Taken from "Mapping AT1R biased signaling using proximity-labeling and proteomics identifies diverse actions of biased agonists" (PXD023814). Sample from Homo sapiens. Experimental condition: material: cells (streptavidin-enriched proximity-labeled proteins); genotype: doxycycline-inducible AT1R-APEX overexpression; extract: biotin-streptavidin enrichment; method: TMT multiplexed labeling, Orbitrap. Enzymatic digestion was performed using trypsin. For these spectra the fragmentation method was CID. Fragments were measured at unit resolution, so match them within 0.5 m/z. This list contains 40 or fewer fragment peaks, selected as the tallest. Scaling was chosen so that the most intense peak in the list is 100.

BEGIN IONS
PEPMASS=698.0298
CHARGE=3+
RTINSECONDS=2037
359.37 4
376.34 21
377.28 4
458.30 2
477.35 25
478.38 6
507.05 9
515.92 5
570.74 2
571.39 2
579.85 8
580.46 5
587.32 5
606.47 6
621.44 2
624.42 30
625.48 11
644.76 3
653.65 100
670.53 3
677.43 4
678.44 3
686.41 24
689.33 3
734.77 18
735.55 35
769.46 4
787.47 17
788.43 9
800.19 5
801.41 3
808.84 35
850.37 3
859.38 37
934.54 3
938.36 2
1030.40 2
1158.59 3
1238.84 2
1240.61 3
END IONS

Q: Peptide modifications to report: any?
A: Yes, specifically a TMT 6/10/11-plex tag on the N-terminus and a TMT 6/10/11-plex tag on K13.

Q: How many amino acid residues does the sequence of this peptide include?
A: The peptide is 13 residues long.

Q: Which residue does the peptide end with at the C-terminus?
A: Lysine, i.e. K.

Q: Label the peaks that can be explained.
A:
376.34	y1
477.35	y2
624.42	y3
787.47	y4
934.54	y5
1030.40	b7
515.92	b7 2+
1158.59	b8
579.85	b8 2+
653.65	b9 2+
734.77	b10 2+
808.84	b11 2+
859.38	b12 2+
359.37	y1-NH3
606.47	y3-H2O
769.46	y4-H2O
587.32	y7-H2O 2+
507.05	b7-H2O 2+
377.28	y1 iso1
478.38	y2 iso1
625.48	y3 iso1
788.43	y4 iso1

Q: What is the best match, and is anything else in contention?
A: [TMT6plex]-ANQQETEQFYFTK[TMT6plex] (prob. 0.99)

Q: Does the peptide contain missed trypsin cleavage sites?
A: No missed cleavages.

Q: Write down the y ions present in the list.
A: y1, y2, y3, y4 and y5.

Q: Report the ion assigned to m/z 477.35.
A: m/z 477.35 is labelled y2, which refers to the last 2 residues (TK), charge 1+.

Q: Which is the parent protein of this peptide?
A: SLIT-ROBO Rho GTPase-activating protein 2 (SRGAP2, O75044), residues 441 to 453.